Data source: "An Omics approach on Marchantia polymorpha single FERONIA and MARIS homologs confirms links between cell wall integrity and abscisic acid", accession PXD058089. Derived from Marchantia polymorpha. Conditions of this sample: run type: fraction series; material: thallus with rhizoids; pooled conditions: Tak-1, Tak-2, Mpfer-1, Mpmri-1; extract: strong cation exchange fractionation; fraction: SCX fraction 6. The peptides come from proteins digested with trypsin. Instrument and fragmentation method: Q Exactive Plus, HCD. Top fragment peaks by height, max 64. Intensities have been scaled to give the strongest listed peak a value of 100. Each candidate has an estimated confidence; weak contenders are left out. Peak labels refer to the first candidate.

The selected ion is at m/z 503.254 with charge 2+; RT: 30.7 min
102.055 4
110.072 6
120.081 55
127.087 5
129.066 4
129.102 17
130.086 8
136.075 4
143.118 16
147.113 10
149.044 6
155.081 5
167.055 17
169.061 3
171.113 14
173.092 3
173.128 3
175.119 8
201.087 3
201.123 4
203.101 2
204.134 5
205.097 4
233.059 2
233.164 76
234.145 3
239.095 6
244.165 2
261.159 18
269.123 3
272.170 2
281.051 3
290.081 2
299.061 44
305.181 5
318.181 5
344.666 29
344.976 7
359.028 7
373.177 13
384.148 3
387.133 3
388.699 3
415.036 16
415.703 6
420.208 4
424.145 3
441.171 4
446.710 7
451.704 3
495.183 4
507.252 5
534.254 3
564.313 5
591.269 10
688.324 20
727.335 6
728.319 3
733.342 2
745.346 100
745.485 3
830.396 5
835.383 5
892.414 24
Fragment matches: 147.113: y1 +K, 234.145: y2 +S, 305.181: y3 +A, 420.208: y4 +D, 534.254: y5 +N, 591.269: y6 +G, 688.324: y7 +P, 344.666: y7++, 745.346: y8 +G, 373.177: y8++, 892.414: y9 +F, 446.710: y9++, 261.159: b2 +IF, 318.181: b3 +G, 129.102: y1-H2O, 130.086: y1-NH3, 727.335: y8-H2O, 728.319: y8-NH3, 233.164: a2, 127.087: int. GP-CO, 155.081: int. GP, 205.097: int. FG, 269.123: int. PGN, 384.148: int. PGND, 120.081: imm. F
Shortlist:
- IFGPGNDASK (99%)
Elemental formula: C44H68N12O15 | Calculated mass: 1004.4927 Da | Bond coverage: 9 of 9 | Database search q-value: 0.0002 | Measured neutral mass: 1004.493 Da | Residues whose order the peaks leave open: none